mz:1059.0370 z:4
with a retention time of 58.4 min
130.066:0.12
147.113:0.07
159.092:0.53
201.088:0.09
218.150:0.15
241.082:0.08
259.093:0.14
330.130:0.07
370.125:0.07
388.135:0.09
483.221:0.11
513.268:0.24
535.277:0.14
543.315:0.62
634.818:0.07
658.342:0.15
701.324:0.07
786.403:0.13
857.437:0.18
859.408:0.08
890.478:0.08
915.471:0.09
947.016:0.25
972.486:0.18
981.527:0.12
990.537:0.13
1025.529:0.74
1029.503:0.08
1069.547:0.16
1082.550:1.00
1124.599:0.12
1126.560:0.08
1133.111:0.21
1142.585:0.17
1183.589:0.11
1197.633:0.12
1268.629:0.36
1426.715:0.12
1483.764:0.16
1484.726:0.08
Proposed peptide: ETYGHLSALGIGGNKPALISWVEEEAELWGPAAQDPEVAK, probability 99%
Mods: none; Calculated monoisotopic mass: 4232.1066 Da; Mass error: +2.9 ppm; Organism: Homo sapiens
What each peak is:
y(11)	1082.55
y(10)	1025.53
y(5)	543.32
W immonium	159.09
y(12)	1268.63
b(19)(2+)	947.02
y(10)(2+)	513.27
b(22)(2+)	1133.11
y(8)	857.44
b(9)	972.49
b(11)	1142.59
y(6)	658.34
y(2)	218.15
int. EE	259.09
y(7)	786.40
b(20)(2+)	990.54
b(22)-17(2+)	1124.60
b(23)(2+)	1197.63
b(27)(2+)	1426.72
b(20)-18(2+)	981.53
int. PAAQD	483.22
int. EA	201.09
int. EEE	388.14
int. EE-18	241.08
b(10)	1029.50
b(18)(2+)	890.48
y(12)(2+)	634.82
int. EEA	330.13
y(1)	147.11
b(6)	701.32
int. EEE-18	370.13

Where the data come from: Material from Homo sapiens was analysed. Proteins were digested with trypsin. Fragmentation by HCD.